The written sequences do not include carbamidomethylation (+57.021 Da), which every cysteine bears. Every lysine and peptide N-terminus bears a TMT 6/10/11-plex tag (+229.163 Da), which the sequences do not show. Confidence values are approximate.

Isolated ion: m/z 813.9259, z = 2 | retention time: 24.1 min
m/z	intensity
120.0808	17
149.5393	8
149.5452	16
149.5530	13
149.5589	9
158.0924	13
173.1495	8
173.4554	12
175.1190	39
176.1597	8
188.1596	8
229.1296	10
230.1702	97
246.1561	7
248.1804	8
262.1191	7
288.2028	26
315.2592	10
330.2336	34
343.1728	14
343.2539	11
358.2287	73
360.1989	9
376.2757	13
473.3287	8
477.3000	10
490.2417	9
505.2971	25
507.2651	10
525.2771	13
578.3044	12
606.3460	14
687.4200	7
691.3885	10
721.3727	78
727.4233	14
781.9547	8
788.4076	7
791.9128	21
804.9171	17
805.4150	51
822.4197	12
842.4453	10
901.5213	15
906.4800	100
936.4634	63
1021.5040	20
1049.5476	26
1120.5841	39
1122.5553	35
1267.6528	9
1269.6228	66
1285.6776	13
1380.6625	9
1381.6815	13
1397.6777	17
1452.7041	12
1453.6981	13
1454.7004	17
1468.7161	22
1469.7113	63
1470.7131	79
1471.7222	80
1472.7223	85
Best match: QFTDTNLAFNAR (99%)
Modifications: only the fixed ones
Elemental formula: C69[13C]4H112N19[15N]O22
Theoretical neutral mass: 1625.8365 Da
Matched intensity: 58%
Bond coverage: 11 of 11
Neutral mass: 1625.837 Da
Order not fixed by the main ion series: none
Fragment matches: 175.12 y1, 246.16 y2, 360.20 y3, 507.27 y4, 578.30 y5, 691.39 y6, 906.48 y8, 1021.50 y9, 1122.56 y10, 1269.62 y11, 358.23 b1, 505.30 b2, 606.35 b3, 721.37 b4, 822.42 b5, 936.46 b6, 1049.55 b7, 1120.58 b8, 1267.65 b9, 158.09 y1-NH3, 229.13 y2-NH3, 343.17 y3-NH3, 490.24 y4-NH3, 788.41 y7-NH3, 330.23 a1, 477.30 a2, 804.92 prec-H2O++, 805.42 prec-NH3++, 262.12 int. FN, 120.08 imm F, 230.17 intact tag

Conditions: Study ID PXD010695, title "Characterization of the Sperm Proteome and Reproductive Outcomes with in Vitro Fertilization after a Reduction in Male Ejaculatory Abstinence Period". Sample organism: Homo sapiens. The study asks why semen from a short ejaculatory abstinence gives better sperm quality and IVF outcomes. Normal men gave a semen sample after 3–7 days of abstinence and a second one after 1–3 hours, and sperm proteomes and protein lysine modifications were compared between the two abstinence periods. Sample conditions: material: sperm from semen; clinical group: normal. The proteins had been digested by trypsin. Fragmentation by HCD; spectra measured on Orbitrap Fusion.